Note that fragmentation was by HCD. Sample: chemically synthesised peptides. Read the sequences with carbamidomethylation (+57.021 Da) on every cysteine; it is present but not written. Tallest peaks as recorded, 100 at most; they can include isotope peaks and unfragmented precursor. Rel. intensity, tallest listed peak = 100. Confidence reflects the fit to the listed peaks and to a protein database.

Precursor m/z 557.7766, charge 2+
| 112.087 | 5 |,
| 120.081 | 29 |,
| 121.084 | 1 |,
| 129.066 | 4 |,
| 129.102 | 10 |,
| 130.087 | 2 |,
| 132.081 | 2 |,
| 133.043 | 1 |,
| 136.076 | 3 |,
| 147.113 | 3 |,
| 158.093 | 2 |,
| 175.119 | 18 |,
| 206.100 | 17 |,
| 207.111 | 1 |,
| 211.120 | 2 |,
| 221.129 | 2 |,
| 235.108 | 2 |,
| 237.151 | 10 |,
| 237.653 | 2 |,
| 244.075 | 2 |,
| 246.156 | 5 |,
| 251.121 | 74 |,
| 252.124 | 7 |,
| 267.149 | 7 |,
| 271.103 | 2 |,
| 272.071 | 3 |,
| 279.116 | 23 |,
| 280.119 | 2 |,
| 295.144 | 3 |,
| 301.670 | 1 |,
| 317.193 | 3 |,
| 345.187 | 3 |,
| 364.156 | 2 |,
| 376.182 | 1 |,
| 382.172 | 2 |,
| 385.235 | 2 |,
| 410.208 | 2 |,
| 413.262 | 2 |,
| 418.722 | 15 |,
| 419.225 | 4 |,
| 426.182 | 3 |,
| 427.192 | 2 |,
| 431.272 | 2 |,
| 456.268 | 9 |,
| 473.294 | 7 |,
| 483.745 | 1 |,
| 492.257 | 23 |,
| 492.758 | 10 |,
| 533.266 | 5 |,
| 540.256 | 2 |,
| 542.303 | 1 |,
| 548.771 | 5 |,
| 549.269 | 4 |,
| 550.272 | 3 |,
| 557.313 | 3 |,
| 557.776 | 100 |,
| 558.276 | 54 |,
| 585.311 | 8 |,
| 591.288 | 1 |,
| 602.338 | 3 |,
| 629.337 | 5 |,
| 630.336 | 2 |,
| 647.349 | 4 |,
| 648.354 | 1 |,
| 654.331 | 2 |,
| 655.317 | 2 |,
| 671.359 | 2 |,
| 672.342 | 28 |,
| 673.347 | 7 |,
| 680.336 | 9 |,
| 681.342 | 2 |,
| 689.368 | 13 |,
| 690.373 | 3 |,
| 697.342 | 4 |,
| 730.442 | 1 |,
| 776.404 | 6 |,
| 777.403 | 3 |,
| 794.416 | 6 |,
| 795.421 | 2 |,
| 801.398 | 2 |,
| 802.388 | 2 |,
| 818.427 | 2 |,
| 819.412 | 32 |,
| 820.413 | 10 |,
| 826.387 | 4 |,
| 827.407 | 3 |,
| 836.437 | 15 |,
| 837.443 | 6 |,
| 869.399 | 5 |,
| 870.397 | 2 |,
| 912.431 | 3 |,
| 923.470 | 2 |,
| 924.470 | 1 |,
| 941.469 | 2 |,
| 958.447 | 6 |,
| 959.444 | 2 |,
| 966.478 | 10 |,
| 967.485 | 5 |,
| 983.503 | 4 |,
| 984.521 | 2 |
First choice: MFFSEARAR (0.99)
Chemical formula: C49H75N15O13S
Calculated monoisotopic mass: 1113.5389 Da
Explained intensity: 79%
Backbone bonds with an ion: 7 of 8
Labelled peaks:
112.087 → imm. R-NH3
120.081 → imm. F
121.084 → imm. F iso1
158.093 → y1-NH3
175.119 → y1
207.111 → FS-CO internal
235.108 → FS internal
237.151 → y4 2+
237.653 → y4 2+ iso1
246.156 → y2
251.121 → a2
252.124 → a2 iso1
267.149 → FF-CO internal
279.116 → b2
280.119 → b2 iso1
295.144 → FF internal
301.670 → y5 2+
345.187 → y6 2+
410.208 → y7-NH3 2+
418.722 → y7 2+
419.225 → y7 2+ iso1
426.182 → b3
456.268 → y4-NH3
473.294 → y4
483.745 → y8-NH3 2+
492.257 → y8 2+
492.758 → y8 2+ iso1
548.771 → prec-H2O 2+
549.269 → prec-H2O 2+ iso1
557.776 → prec 2+
558.276 → prec 2+ iso1
585.311 → y5-NH3
602.338 → y5
671.359 → y6-H2O
672.342 → y6-NH3
673.347 → y6-NH3 iso1
689.368 → y6
690.373 → y6 iso1
818.427 → y7-H2O
819.412 → y7-NH3
820.413 → y7-NH3 iso1
836.437 → y7
837.443 → y7 iso1
869.399 → b7
870.397 → b7 iso1
966.478 → y8-NH3
967.485 → y8-NH3 iso1
983.503 → y8